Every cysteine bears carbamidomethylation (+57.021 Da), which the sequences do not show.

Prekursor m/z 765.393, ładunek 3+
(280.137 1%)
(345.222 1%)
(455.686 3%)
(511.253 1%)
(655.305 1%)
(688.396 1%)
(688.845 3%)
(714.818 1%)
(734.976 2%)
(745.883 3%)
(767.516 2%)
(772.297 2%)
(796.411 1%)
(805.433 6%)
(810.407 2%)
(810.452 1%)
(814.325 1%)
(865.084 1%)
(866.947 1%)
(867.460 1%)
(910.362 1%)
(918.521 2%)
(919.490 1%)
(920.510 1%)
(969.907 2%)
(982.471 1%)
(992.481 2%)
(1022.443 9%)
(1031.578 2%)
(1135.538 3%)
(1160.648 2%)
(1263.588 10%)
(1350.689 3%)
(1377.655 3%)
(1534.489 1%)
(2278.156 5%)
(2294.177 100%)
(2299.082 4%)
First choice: DRNEPCHIIQILEIMSAVR (confidence 90%)
Modified residues: only the fixed ones
Matched intensity: 73%
Bonds covered: 7 of 18
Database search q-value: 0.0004
Source protein: Deoxyribonuclease TATDN1 (Tatdn1, Q6P8M1)
Location: 256-274
Taxon: Mus musculus
Observed mass: 2293.157 Da
Order not shown by the fragments: D1-C6, H7-I8, E13-S16, A17-R19
Ion assignments:
(280.137 1%) <?>
(345.222 1%) <y(3)>
(455.686 3%) <?>
(511.253 1%) <?>
(655.305 1%) <?>
(688.396 1%) <?>
(688.845 3%) <b(11)(2+)>
(714.818 1%) <?>
(734.976 2%) <?>
(745.883 3%) <?>
(767.516 2%) <?>
(772.297 2%) <b(6)>
(796.411 1%) <?>
(805.433 6%) <y(7)>
(810.407 2%) <?>
(810.452 1%) <?>
(814.325 1%) <?>
(865.084 1%) <?>
(866.947 1%) <?>
(867.460 1%) <?>
(910.362 1%) <?>
(918.521 2%) <y(8)>
(919.490 1%) <?>
(920.510 1%) <?>
(969.907 2%) <?>
(982.471 1%) <?>
(992.481 2%) <?>
(1022.443 9%) <b(8)>
(1031.578 2%) <y(9)>
(1135.538 3%) <b(9)>
(1160.648 2%) <?>
(1263.588 10%) <b(10)>
(1350.689 3%) <?>
(1377.655 3%) <?>
(1534.489 1%) <?>
(2278.156 5%) <?>
(2294.177 100%) <precursor>
(2299.082 4%) <?>

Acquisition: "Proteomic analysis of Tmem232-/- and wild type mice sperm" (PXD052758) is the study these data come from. The sample was taken from Mus musculus. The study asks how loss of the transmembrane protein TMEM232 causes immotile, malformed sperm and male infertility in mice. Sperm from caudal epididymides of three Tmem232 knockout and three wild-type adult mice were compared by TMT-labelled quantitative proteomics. Sample details: material: sperm from caudal epididymis; time: 8 weeks old; multiplexed genotypes: Tmem232 knockout and wild type. Protease used: trypsin. Acquisition was done on timsTOF Pro. Fragment m/z values are singly charged equivalents where a charge could be assigned, and as recorded otherwise.